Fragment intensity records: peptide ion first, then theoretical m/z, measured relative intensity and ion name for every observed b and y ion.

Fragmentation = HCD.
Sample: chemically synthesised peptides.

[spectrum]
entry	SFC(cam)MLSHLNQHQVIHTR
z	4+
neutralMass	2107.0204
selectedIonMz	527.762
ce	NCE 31
Mass|I|Ion
175.119|7|y(1)
207.116|100|y(3)^2
235.108|13|b(2)
276.167|3|y(2)
340.190|9|y(8)^3
395.138|4|b(3)
413.226|14|y(3)
445.751|3|y(7)^2
490.596|3|y(12)^3
526.310|14|y(4)
566.802|10|y(9)^2
571.970|15|y(14)^3
623.344|13|y(10)^2
625.314|67|y(15)^3
674.337|4|y(16)^3
691.874|19|y(11)^2
735.390|35|y(12)^2
753.437|12|y(6)
791.932|28|y(13)^2
857.452|7|y(14)^2
890.495|3|y(7)

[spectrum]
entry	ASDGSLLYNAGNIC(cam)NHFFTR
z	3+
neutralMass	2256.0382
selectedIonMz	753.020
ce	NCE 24
Mass|I|Ion
159.076|10|b(2)
175.119|2|y(1)
274.103|3|b(3)
276.167|2|y(2)
331.125|5|b(4)
354.185|1|y(5)^2
418.157|7|b(5)
423.235|4|y(3)
491.222|2|y(7)^2
531.241|9|b(6)
547.764|1|y(8)^2
570.303|4|y(4)
604.785|2|y(9)^2
633.296|16|y(10)^2
644.325|9|b(7)
668.814|15|y(11)^2
707.362|2|y(5)
725.836|39|y(12)^2
807.368|100|y(13)^2
821.405|2|y(6)
863.910|71|y(14)^2
920.452|27|y(15)^2
963.968|10|y(16)^2
981.436|6|y(7)
992.468|14|b(10)
992.478|14|y(17)^2
1041.971|3|b(19)^2
1049.992|15|y(18)^2
1093.508|3|y(19)^2
1094.520|3|y(8)
1208.563|1|y(9)
1265.584|3|y(10)
1336.621|2|y(11)
1450.664|1|y(12)
1613.728|1|y(13)

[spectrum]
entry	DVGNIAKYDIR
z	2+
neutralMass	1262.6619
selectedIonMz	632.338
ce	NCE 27
Mass|I|Ion
175.119|4|y(1)
215.103|8|b(2)
272.124|2|b(3)
288.203|100|y(2)
383.216|1|y(6)^2
386.167|13|b(4)
403.230|3|y(3)
439.758|1|y(7)^2
496.780|4|y(8)^2
499.251|10|b(5)
525.291|22|y(9)^2
566.293|10|y(4)
570.288|4|b(6)
574.825|19|y(10)^2
694.388|10|y(5)
698.383|1|b(7)
765.425|30|y(6)
861.446|5|b(8)
878.509|8|y(7)
976.473|62|b(9)
992.552|2|y(8)
1049.574|10|y(9)
1089.557|1|b(10)

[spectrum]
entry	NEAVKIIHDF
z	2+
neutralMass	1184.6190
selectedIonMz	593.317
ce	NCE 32
Mass|I|Ion
166.086|66|y(1)
244.093|100|b(2)
281.113|20|y(2)
315.130|69|b(3)
414.198|11|b(4)
418.172|79|y(3)
453.264|9|b(8)^2
471.774|9|y(8)^2
510.777|25|b(9)^2
531.256|32|y(4)
536.295|7|y(9)^2
644.340|25|y(5)
655.377|15|b(6)
768.461|18|b(7)
772.435|50|y(6)
871.504|29|y(7)
905.520|8|b(8)
942.541|42|y(8)